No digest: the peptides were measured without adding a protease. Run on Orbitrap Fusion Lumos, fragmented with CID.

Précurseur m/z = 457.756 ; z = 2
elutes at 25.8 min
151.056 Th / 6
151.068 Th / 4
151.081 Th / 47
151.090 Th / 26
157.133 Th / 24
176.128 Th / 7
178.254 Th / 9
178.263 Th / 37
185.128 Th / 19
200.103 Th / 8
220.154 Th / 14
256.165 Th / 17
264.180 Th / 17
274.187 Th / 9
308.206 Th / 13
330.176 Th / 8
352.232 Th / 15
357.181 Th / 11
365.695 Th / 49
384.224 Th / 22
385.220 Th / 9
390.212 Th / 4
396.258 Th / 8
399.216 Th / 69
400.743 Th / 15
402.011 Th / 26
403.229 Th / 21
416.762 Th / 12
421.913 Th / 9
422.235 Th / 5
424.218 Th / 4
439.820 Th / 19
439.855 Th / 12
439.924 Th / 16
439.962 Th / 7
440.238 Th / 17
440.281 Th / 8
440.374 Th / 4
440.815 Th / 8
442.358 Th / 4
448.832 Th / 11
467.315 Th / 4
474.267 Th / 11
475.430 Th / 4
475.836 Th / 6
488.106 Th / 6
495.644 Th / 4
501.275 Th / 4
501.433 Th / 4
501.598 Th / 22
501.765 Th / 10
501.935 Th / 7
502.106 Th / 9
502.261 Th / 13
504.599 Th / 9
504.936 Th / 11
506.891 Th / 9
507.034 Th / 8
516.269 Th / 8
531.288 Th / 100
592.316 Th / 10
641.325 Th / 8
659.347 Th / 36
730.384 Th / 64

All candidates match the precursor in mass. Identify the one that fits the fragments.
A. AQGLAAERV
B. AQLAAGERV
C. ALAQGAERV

C, i.e. ALAQGAERV. Count of matched b and y ions: 7 for A, 8 for B and 14 for C.

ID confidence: near certain
Peak labels:
- y2, 274.187
- y3, 403.229
- y4, 474.267
- y5, 531.288
- y6, 659.347
- y6 2+, 330.176
- y7, 730.384
- y7 2+, 365.695
- y8 2+, 422.235
- b2, 185.128
- b3, 256.165
- b4, 384.224
- b7, 641.325
- b8 2+, 399.216
- y3-H2O, 385.220
- y7-NH3 2+, 357.181
- b5-NH3, 424.218
- b8-H2O 2+, 390.212
- a2, 157.133
- internal-AQ, 200.103